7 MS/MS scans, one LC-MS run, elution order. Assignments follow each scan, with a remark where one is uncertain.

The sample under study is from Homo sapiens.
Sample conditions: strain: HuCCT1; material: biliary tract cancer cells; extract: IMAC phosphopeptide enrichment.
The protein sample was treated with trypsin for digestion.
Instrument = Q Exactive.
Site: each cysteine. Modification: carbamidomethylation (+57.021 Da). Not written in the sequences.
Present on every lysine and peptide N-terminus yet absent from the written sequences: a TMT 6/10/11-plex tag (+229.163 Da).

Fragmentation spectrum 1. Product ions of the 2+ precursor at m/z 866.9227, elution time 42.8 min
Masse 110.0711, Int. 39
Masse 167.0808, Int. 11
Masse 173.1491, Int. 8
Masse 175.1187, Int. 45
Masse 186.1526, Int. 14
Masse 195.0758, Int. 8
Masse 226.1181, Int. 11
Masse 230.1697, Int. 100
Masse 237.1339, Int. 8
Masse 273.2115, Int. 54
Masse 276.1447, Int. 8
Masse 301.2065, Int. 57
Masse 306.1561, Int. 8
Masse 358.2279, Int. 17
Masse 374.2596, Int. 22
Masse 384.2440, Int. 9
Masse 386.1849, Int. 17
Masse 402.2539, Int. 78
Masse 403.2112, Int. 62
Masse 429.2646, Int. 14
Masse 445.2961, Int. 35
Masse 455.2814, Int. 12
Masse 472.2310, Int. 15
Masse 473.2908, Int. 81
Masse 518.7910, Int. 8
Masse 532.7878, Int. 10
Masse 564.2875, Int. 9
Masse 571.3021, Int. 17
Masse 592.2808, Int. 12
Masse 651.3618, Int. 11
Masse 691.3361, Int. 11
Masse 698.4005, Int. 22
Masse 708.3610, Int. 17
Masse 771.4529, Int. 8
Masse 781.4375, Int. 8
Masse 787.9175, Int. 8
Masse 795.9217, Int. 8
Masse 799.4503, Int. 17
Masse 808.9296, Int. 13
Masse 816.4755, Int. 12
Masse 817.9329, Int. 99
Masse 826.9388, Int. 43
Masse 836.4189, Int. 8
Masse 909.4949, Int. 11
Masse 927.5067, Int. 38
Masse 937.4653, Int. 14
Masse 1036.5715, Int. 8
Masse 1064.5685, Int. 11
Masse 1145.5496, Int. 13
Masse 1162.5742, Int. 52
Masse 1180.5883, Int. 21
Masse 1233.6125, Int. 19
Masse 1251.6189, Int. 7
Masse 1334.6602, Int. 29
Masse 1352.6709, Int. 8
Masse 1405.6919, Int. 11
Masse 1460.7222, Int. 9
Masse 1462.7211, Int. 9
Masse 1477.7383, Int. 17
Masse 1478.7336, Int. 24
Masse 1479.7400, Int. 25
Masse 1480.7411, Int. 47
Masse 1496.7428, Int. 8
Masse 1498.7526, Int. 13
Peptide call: ATAPQTQHVS[+79.9663]PMR, very high
Modifications: phosphorylation on S10 | Mass error: -1.3 ppm | Intensity explained: 72% | Precursor neutral mass: 1731.831 Da
Assigned peaks:
intact tag: 230.1697
precursor-98^2+: 817.9329
b3: 473.2908
b2: 402.2539
y3: 403.2112
b1: 301.2065
a1: 273.2115
y10-98: 1162.5742
y1: 175.1187
immonium H: 110.0711
b7: 927.5067
a3: 445.2961
y12-98: 1334.6602
b5: 698.4005
a2: 374.2596
y11-98: 1233.6125
b6: 799.4503
y6-98: 708.3610
y3-17: 386.1849
y5-98: 571.3021
y4-98: 472.2310
y8-98: 937.4653
int. PQTQH: 592.2808
b3-18: 455.2814
int. PQ: 226.1181
b8: 1064.5685
b7-18: 909.4949
b8^2+: 532.7878
b2-18: 384.2440
y7-98: 836.4189
a8: 1036.5715
b6-18: 781.4375
int. HV: 237.1339
a6: 771.4529
y2: 306.1561

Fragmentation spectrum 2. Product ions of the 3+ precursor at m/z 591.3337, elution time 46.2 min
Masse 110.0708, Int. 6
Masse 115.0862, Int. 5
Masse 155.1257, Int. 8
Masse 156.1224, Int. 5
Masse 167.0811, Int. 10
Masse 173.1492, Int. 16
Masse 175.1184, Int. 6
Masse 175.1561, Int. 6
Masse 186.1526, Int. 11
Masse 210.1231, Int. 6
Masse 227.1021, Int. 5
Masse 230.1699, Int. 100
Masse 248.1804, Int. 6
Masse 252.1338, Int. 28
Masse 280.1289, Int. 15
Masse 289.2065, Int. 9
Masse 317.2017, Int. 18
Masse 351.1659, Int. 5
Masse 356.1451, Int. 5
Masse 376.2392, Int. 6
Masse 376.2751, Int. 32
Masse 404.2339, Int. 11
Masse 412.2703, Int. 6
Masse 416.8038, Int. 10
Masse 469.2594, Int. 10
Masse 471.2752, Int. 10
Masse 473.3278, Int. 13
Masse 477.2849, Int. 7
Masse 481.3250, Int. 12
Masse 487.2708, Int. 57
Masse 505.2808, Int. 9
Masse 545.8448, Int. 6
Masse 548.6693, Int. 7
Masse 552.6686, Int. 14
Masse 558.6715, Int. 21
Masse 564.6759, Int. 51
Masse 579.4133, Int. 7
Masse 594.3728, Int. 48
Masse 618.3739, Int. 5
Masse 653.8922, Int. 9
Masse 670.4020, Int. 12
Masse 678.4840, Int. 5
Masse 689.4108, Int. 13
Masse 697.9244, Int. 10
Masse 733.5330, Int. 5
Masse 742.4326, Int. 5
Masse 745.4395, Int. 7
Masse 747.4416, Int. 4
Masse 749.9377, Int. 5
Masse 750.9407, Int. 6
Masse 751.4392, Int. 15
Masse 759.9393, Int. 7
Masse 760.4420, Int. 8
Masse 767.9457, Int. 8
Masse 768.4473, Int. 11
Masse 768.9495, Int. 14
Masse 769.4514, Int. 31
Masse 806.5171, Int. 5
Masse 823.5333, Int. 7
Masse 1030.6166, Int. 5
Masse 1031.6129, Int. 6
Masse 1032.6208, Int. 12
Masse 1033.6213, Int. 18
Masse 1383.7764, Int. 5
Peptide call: SST[+79.9663]PEEVKK, very high
Modifications: phosphorylation on T3 | Mass error: +3.1 ppm | Intensity explained: 40% | Precursor neutral mass: 1770.979 Da
Assigned peaks:
intact tag: 230.1699
b3-98: 487.2708
y6^2+: 594.3728
y1: 376.2751
precursor-98^3+: 558.6715
b1: 317.2017
y4^2+: 481.3250
b2: 404.2339
y3^2+: 416.8038
a1: 289.2065
y5^2+: 545.8448
a2: 376.2392
y2: 733.5330
int. PEE: 356.1451

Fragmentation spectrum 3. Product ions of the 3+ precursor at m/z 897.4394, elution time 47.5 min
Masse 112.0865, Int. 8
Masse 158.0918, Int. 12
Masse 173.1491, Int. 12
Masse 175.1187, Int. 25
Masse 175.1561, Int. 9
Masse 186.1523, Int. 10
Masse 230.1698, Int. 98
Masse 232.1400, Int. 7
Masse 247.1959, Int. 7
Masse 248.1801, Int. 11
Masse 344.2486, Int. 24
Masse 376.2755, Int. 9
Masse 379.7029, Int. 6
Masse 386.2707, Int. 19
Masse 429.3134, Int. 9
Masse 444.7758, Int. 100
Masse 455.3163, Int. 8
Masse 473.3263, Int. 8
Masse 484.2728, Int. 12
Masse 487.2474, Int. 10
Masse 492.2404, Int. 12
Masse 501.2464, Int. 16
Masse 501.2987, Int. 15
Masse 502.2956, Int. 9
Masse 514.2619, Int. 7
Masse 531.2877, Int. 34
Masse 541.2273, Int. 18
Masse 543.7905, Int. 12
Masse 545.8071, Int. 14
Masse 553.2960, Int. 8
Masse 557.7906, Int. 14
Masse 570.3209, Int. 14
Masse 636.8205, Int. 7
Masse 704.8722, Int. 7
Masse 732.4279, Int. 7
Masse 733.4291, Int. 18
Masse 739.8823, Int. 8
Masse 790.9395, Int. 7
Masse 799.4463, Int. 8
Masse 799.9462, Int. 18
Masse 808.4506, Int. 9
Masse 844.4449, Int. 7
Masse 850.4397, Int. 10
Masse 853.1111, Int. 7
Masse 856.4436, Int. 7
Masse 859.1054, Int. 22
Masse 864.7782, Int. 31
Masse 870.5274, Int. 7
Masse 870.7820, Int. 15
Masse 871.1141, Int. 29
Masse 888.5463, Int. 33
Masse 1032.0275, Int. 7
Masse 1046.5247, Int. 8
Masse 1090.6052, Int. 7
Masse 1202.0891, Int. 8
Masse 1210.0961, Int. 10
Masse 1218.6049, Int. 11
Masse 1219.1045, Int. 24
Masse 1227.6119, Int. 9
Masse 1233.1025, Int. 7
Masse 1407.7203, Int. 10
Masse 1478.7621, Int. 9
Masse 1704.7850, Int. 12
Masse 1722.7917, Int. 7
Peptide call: RDS[+79.9663]SESQLASTESDKPTTGR, low; else RDSS[+79.9663]ESQLASTESDKPTTGR, very low; else RDSSES[+79.9663]QLASTESDKPTTGR, very low
Too few site-determining ions to place the modification firmly.
Precursor neutral mass: 2689.296 Da
Assigned peaks (best match):
y6^2+: 444.7758
intact tag: 230.1698
y5: 531.2877
y6: 888.5463
precursor-98^3+: 864.7782
y1: 175.1187
b1: 386.2707
b7-18^2+: 541.2273
b7-98^2+: 501.2464
b2: 501.2987
b3-98: 570.3209
y8^2+: 545.8071
b8-98^2+: 557.7906
b14-98: 1704.7850
y1-17: 158.0918
b2-17: 484.2728
y11: 1407.7203
y12: 1478.7621
y18-98^2+: 1046.5247
immonium R-17: 112.0865
y12^2+: 739.8823
int. KP: 455.3163
y8: 1090.6052
b10-98^2+: 636.8205
y5-17: 514.2619
y2: 232.1400
y6-18: 870.5274

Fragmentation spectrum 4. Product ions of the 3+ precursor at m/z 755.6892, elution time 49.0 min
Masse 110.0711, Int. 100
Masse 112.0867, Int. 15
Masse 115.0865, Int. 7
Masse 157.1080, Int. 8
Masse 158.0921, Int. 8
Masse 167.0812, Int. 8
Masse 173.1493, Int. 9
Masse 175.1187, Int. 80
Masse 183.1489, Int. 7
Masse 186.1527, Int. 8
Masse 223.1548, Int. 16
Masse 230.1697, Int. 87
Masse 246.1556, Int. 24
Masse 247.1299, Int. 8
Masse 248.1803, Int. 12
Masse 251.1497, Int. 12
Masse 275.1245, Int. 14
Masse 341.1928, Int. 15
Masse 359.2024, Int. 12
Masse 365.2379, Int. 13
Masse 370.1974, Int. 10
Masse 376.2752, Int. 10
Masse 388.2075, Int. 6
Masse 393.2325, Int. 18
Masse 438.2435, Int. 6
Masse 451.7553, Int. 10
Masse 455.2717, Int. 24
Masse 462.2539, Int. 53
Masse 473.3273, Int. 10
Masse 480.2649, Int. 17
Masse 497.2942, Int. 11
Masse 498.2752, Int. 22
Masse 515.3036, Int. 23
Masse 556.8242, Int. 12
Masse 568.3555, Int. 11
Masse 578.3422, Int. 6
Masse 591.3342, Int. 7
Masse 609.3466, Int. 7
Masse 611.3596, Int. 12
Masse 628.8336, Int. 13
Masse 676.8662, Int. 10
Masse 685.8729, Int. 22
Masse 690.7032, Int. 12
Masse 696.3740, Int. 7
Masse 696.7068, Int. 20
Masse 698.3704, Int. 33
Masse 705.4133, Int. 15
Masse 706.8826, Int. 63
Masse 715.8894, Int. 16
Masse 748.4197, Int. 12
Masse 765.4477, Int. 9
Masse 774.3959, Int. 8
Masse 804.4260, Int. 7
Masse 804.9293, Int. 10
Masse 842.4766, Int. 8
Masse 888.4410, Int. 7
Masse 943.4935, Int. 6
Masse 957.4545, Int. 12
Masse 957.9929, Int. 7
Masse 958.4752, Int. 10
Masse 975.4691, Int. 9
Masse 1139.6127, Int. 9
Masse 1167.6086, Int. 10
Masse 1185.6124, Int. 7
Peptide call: YS[+79.9663]PSQNS[+79.9663]PIHHIPSRR, moderate; else YSPS[+79.9663]QNS[+79.9663]PIHHIPSRR, very low
Too few site-determining ions to place the modification firmly.
Precursor neutral mass: 2264.046 Da
Assigned peaks (best match):
immonium H: 110.0711
intact tag: 230.1697
y1: 175.1187
b2-98: 462.2539
y4: 515.3036
y4-17: 498.2752
b1: 393.2325
immonium R-17: 112.0867
int. PSR: 341.1928
a1: 365.2379
y9^2+: 556.8242
y6-17: 748.4197
y5-17: 611.3596
y4-18: 497.2942
y7^2+: 451.7553
y14-98^2+ isotope: 804.9293
y6: 765.4477
b5-98: 774.3959
y1-17: 158.0921
y1-18: 157.1080
b6-98: 888.4410
y14-98^2+: 804.4260
y10-98^2+: 591.3342
int. IHH: 388.2075

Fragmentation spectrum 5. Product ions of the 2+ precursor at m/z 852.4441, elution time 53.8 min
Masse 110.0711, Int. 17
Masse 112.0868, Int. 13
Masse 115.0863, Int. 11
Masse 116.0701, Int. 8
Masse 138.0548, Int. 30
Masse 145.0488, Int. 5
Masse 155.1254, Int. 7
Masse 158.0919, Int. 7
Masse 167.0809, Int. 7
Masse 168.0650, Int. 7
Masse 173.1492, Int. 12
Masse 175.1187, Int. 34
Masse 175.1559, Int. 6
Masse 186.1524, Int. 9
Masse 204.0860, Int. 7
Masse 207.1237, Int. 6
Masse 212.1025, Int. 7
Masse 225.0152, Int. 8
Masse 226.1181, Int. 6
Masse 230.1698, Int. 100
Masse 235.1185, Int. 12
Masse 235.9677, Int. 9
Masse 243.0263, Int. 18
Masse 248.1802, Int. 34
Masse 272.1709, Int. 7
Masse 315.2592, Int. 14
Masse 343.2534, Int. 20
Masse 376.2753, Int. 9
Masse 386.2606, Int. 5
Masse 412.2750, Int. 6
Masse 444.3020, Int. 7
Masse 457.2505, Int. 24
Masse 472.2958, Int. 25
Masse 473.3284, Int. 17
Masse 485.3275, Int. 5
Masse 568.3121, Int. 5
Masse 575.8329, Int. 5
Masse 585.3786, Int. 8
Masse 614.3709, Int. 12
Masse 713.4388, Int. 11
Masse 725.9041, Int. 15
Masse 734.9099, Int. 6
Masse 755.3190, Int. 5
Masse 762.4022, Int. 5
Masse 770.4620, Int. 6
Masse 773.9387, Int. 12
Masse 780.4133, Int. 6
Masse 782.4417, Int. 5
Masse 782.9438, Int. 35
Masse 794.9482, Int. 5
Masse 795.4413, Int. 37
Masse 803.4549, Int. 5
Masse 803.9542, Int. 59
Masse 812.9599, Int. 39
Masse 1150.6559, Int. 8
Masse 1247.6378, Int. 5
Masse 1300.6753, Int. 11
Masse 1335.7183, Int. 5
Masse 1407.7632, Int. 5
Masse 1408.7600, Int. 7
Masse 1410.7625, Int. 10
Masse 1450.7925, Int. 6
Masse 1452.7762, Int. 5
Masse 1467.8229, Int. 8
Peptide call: LELQGPRGS[+79.9663]PNAR, very high
Modifications: phosphorylation on S9 | Mass error: +1.0 ppm | Intensity explained: 32% | Precursor neutral mass: 1702.874 Da
Assigned peaks:
intact tag: 230.1698
y1: 175.1187
b2: 472.2958
y4: 457.2505
b1: 343.2534
a1: 315.2592
immonium R-17: 112.0868
b4: 713.4388
b3: 585.3786
y1-17: 158.0919
a2: 444.3020
b5: 770.4620
b9: 1247.6378
precursor-98^2+: 803.4549

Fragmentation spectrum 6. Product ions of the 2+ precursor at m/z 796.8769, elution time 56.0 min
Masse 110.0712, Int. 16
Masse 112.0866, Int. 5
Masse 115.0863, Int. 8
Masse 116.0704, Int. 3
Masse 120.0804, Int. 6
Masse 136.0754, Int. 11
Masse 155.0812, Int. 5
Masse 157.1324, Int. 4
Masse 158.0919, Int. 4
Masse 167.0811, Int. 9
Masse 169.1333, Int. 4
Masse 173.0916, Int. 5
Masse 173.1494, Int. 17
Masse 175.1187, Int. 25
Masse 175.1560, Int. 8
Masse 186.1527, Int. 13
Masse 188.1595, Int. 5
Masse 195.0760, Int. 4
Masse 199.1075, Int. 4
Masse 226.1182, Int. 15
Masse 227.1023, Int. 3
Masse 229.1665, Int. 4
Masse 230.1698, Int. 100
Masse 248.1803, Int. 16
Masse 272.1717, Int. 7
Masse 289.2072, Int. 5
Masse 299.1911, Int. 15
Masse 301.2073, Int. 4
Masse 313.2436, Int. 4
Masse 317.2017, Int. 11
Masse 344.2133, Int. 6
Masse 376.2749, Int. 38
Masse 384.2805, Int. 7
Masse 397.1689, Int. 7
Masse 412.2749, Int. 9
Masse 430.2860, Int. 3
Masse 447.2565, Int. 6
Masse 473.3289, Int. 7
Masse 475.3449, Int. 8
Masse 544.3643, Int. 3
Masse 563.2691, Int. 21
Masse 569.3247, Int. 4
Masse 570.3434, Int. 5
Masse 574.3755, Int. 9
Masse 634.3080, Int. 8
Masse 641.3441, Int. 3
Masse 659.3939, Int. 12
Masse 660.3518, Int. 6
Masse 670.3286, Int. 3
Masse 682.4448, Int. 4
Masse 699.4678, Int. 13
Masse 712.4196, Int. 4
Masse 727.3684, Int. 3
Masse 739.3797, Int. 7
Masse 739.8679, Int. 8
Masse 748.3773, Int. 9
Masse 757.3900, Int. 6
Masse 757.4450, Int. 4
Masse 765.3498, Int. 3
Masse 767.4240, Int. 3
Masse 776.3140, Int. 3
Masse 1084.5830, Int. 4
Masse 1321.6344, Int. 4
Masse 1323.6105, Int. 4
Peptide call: SMDAMSS[+79.9663]PTK, moderate; else SMDAMS[+79.9663]SPTK, very low
Too few site-determining ions to place the modification firmly.
Precursor neutral mass: 1591.739 Da
Assigned peaks (best match):
intact tag: 230.1698
y1: 376.2749
b3: 563.2691
b1: 317.2017
y3: 574.3755
b4: 634.3080
a1: 289.2072
b5: 765.3498

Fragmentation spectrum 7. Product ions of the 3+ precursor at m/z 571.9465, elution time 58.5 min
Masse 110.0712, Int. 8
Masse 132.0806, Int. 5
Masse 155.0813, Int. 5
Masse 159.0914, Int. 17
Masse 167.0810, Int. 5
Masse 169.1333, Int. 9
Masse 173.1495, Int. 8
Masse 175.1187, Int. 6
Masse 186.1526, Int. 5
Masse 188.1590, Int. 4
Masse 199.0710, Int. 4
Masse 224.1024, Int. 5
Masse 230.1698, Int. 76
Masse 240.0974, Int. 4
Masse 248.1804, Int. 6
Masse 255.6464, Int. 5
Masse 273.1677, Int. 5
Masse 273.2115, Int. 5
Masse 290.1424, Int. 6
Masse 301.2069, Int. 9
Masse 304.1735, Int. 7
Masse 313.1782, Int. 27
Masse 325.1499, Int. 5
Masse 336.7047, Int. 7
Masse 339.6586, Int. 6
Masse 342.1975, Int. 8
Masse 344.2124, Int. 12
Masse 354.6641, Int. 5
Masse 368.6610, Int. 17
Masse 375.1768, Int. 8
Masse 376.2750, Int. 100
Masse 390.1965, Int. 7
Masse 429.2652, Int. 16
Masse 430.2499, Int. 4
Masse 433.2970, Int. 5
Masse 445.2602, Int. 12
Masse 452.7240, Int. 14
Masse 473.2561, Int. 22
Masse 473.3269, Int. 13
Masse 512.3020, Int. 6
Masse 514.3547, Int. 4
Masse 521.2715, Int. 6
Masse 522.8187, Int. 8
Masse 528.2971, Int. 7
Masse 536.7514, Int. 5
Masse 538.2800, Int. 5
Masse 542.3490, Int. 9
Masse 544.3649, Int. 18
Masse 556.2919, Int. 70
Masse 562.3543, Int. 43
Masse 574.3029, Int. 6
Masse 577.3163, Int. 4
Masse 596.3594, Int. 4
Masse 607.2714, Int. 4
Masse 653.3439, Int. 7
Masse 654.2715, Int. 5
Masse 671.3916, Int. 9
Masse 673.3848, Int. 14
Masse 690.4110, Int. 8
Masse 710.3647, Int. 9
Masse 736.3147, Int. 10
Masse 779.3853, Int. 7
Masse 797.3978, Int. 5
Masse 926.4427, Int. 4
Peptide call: GGET[+79.9663]PGSEQWK, high
Modifications: phosphorylation on T4 | Mass error: +0.0 ppm | Intensity explained: 54% | Precursor neutral mass: 1712.818 Da
Assigned peaks:
y1: 376.2750
intact tag: 230.1698
b4-98: 556.2919
y2: 562.3543
b3: 473.2561
immonium W: 159.0914
y3-17: 673.3848
a3: 445.2602
b2: 344.2124
b6-98: 710.3647
y3: 690.4110
b5-98: 653.3439
int. PG: 155.0813
b4: 654.2715
b7-98: 797.3978
y2-17^2+: 273.1677
b8-98: 926.4427